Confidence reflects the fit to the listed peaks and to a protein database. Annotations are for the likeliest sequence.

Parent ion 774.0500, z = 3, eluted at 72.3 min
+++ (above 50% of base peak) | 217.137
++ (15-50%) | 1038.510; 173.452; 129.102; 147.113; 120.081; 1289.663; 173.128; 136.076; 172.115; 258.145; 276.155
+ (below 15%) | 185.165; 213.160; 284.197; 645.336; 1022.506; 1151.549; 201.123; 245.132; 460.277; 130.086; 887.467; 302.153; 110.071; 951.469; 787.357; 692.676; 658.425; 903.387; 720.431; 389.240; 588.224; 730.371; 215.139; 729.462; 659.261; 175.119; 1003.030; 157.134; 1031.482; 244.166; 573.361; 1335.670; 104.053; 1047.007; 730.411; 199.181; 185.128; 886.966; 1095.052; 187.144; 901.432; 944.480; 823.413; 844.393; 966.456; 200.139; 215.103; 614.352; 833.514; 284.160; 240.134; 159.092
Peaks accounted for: a2 217.137, y18(2+) 1038.510, y1-18 129.102, y1 147.113, immonium F 120.081, y11 1289.663, y2-18 258.145, y2 276.155, y11(2+) 645.336, b2 245.132, y4 460.277, y1-17 130.086, y15(2+)+i 887.467, b3 302.153, immonium H 110.071, y18(3+) 692.676, b8 903.387, y6 720.431, y3 389.240, y19(3+) 730.371, internal-LA-28 157.134, b9 1031.482, y5 573.361, immonium M 104.053, internal-LA 185.128, y15(2+) 886.966, y19(2+) 1095.052, y16(2+) 944.480, b17(2+) 966.456, internal-AK 200.139, y7 833.514
Assignment: MIGMDHFAKPDDELFLAIEK, secure
Mods: none
Chemical formula: C105H162N24O31S2
Monoisotopic mass: 2319.1279 Da
Explained intensity: 57%
Bond coverage: 14 of 19
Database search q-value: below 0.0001
Source protein: Coproporphyrinogen-III oxidase (hemN, A0AA86AJH3)
Position in protein: 281-300
Precursor neutral mass: 2319.128 Da

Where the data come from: Species listed for the study: Sulfurospirillum multivorans and Sulfurospirillum cavolei NBRC 109482. Experimental condition: material: cells; extract: crude extract, short SDS gel cleanup. Protease: trypsin. Acquisition details: instrument Orbitrap Fusion, fragmentation HCD.